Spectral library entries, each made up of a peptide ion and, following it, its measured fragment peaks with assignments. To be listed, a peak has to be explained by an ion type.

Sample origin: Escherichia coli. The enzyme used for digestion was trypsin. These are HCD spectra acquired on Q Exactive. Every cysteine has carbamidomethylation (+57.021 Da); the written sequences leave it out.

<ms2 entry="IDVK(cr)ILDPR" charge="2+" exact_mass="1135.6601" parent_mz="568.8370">
<m_z>158.093 175.119 201.123 229.118 254.160 255.146 272.172 409.281 411.224 500.283 524.309 538.324 613.367 809.490 908.563 1023.593</m_z>
<height>2 12 4 8 1 3 100 2 5 2 5 3 6 5 2 3</height>
<ion>"y1-NH3+" "y1+" "a2+" "b2+" "y2-H2O+" "y2-NH3+" "y2+" "int. VK(cr)I" "int. DVK(cr)" "y4+" "b4+" "int. K(cr)ILD" "y5+" "y6+" "y7+" "y8+"</ion>
</ms2>
Chance of being right: 0.99

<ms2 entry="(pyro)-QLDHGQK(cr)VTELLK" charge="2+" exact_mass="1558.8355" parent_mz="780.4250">
<m_z>102.055 110.072 129.102 130.086 147.113 213.088 225.099 231.097 242.187 253.093 260.197 344.183 373.280 429.708 449.215 477.210 479.245 502.327 520.761 529.766 534.231 585.279 603.372 610.853 662.288 668.371 702.441 771.423 771.912 858.411 898.559 957.480 1026.626 1040.517 1058.524 1083.643 1169.559 1187.568 1272.665 1300.647 1413.730</m_z>
<height>17 39 58 61 100 12 12 17 10 4 63 12 26 27 46 30 9 10 33 28 21 6 26 27 35 5 12 13 21 58 4 60 5 25 8 30 16 57 6 32 10</height>
<ion>"E immonium" "H immonium" "y1-H2O+" "y1-NH3+" "y1+" "int. TE-H2O" "int. DH-CO" "int. TE" "y2-H2O+" "int. DH" "y2+" "int. TEL" "y3+" "b7++" "a4+" "b4+" "b8++" "y4+" "b9-H2O++" "b9++" "b5+" "b10-H2O++" "y5+" "y10++" "b6+" "y11++" "y6+" "p-H2O++" "p-NH3++" "b7+" "y7+" "b8+" "y8+" "b9-H2O+" "b9+" "y9+" "b10-H2O+" "b10+" "a11+" "b11+" "b12+"</ion>
</ms2>
Chance of being right: 0.99

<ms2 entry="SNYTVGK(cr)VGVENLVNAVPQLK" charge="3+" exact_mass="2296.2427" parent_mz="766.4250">
<m_z>101.071 102.055 129.102 130.086 136.076 147.113 157.097 185.056 186.087 201.123 202.082 214.119 226.118 244.093 254.150 260.197 285.156 339.202 353.218 365.146 448.183 466.193 485.309 547.251 584.378 655.415 769.456 800.395 801.385 818.403 868.525 917.474</m_z>
<height>3 4 14 4 14 8 4 3 4 5 27 3 24 6 10 9 8 16 10 9 15 6 100 11 10 8 27 4 4 4 16 4</height>
<ion>"Q immonium" "E immonium" "y1-H2O+" "y1-NH3+" "Y immonium" "y1+" "int. VG" "b2-NH3+" "int. NA" "int. TV" "b2+" "int. VN" "int. PQ" "int. EN" "int. GK(cr)" "y2+" "int. VNA" "int. PQL" "int. VGK(cr)" "b3+" "b4-H2O+" "b4+" "y4+" "b5-H2O+" "y5+" "y6+" "y7+" "b7-H2O+" "b7-NH3+" "b7+" "y8+" "b8+"</ion>
</ms2>
Chance of being right: 0.99

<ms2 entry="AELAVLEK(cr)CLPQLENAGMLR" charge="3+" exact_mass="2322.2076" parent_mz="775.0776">
<m_z>101.071 102.055 104.053 133.043 171.113 173.092 175.119 185.129 198.124 201.087 215.139 226.119 243.134 284.196 288.202 308.161 314.172 326.171 339.203 357.159 385.208 413.241 439.257 456.284 468.191 470.243 476.266 484.278 486.202 547.305 556.285 564.796 597.365 661.345 790.390 903.472 1014.504 1031.529 1111.556 1128.584 1241.674 1401.687</m_z>
<height>15 13 9 8 8 19 20 10 8 37 12 33 9 8 10 12 38 10 9 8 28 9 15 11 8 7 19 18 7 13 10 23 7 29 32 39 9 14 8 100 9 8</height>
<ion>"Q immonium" "E immonium" "M immonium" "C(cam) immonium" "int. AV" "a2+" "y1+" "int. LA" "int. PQ-CO" "b2+" "int. EL-CO" "int. PQ" "int. EL" "int. LAV" "y2+" "int. EK(cr)-H2O" "b3+" "int. EK(cr)" "int. LPQ" "int. K(cr)C" "b4+" "int. ELAV" "int. LEK(cr)" "a5+" "int. EK(cr)C-H2O" "int. K(cr)CL" "y4+" "b5+" "int. EK(cr)C" "y5+" "y10-NH3++" "y10++" "b6+" "y6+" "y7+" "y8+" "y9-NH3+" "y9+" "y10-NH3+" "y10+" "y11+" "y12+"</ion>
</ms2>
Chance of being right: 0.99

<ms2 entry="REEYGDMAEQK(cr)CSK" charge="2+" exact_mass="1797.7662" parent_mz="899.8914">
<m_z>101.071 101.108 129.102 130.087 133.043 136.076 147.113 216.135 220.075 234.145 248.071 286.152 325.188 357.161 394.175 415.194 436.222 444.193 454.233 578.261 590.298 635.280 700.348 701.335 703.307 718.357 733.281 750.304 847.402 881.344 890.885 891.382 918.433 924.387 952.381 1049.477 1053.438 1081.427 1181.490 1209.489 1377.615 1384.581 1405.612 1565.630</m_z>
<height>4 4 46 15 13 4 31 15 7 56 7 10 8 10 95 26 7 7 7 9 43 6 6 14 20 21 8 100 16 24 18 44 10 12 34 27 11 54 14 48 29 6 30 11</height>
<ion>"Q immonium" "K immonium" "y1-H2O+" "y1-NH3+" "C(cam) immonium" "Y immonium" "y1+" "y2-H2O+" "int. CS-CO" "y2+" "int. CS" "b2+" "int. QK(cr)" "int. K(cr)C" "y3+" "b3+" "int. EQK(cr)-H2O" "int. K(cr)CS" "int. EQK(cr)" "b4+" "y4+" "b5+" "y5-H2O+" "y5-NH3+" "b11++" "y5+" "b6-NH3+" "b6+" "y6+" "b7+" "p-H2O++" "p-NH3++" "y7+" "a8+" "b8+" "y8+" "a9+" "b9+" "a10+" "b10+" "a11+" "y11+" "b11+" "b12+"</ion>
</ms2>
Chance of being right: 0.99

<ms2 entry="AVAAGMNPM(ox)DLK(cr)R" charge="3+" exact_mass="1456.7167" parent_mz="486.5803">
<m_z>104.053 115.087 143.081 143.118 153.102 158.092 161.074 171.113 175.119 189.069 200.103 242.150 245.096 246.090 303.113 371.241 374.148 390.225 400.165 422.223 484.324 599.352 682.388 746.393 779.441 843.440 893.484</m_z>
<height>14 9 11 100 5 5 7 43 29 8 20 11 6 6 5 10 4 22 4 43 20 32 12 14 44 31 9</height>
<ion>"M immonium" "int. AA-CO" "int. AA" "a2+" "b2-H2O+" "y1-NH3+" "int. GM-CO" "b2+" "y1+" "int. GM" "int. AAG" "b3+" "int. PM(ox)" "int. MN" "int. GMN" "y2+" "int. AGMN" "y6-CH4SO++" "int. GMNP" "y6++" "y3+" "y4+" "y5-CH4SO+" "y5+" "y6-CH4SO+" "y6+" "y7-CH4SO+"</ion>
</ms2>
Chance of being right: 0.99